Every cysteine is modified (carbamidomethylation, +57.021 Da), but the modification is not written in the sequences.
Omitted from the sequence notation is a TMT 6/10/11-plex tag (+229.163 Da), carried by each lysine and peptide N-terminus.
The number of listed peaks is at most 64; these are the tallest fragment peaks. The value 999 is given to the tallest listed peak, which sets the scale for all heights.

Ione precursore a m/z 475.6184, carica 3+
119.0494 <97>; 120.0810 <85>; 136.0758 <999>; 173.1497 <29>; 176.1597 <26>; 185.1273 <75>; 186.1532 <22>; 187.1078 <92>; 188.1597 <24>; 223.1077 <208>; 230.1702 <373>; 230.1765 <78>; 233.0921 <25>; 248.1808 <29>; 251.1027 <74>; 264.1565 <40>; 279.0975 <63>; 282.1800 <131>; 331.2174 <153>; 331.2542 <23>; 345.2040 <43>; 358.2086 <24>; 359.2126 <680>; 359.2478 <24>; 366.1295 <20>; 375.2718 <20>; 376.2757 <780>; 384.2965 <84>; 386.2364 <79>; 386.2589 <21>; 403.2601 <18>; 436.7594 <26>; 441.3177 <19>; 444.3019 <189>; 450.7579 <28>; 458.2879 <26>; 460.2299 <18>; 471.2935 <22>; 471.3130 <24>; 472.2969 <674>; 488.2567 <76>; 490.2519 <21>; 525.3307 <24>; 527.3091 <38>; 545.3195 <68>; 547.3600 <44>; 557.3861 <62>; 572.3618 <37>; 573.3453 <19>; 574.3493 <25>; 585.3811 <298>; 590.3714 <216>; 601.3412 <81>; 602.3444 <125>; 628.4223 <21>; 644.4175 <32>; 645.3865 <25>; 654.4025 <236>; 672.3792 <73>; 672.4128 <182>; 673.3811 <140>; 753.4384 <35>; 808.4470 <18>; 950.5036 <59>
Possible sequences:
  EIISYDVK (high, 99%)
Molecular formula: C60[13C]8H111N11[15N]2O19
Monoisotopic mass: 1423.8328 Da
Explained intensity: 73%
Backbone bonds with an ion: 7 of 7
Order not fixed by the main ion series: none
What each peak is: 136.0758 is immonium Y, 376.2757 is y1, 359.2126 is b1, 472.2969 is b2, 230.1702 is whole tag, 585.3811 is b3, 654.4025 is b4-H2O, 590.3714 is y3, 223.1077 is internal SY-CO, 444.3019 is a2, 672.4128 is b4, 331.2174 is a1, 251.1027 is internal SY, 279.0975 is internal YD, 557.3861 is a3, 950.5036 is b6, 572.3618 is y3-H2O, 753.4384 is y4, 644.4175 is a4, 233.0921 is internal SY-H2O, 359.2478 is y1-NH3, 366.1295 is internal SYD, 573.3453 is y3-NH3

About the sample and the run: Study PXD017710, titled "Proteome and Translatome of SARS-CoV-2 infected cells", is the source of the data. Sample: Homo sapiens. Proteolysis was carried out with trypsin. Precursors were fragmented using HCD; instrument: Q Exactive HF.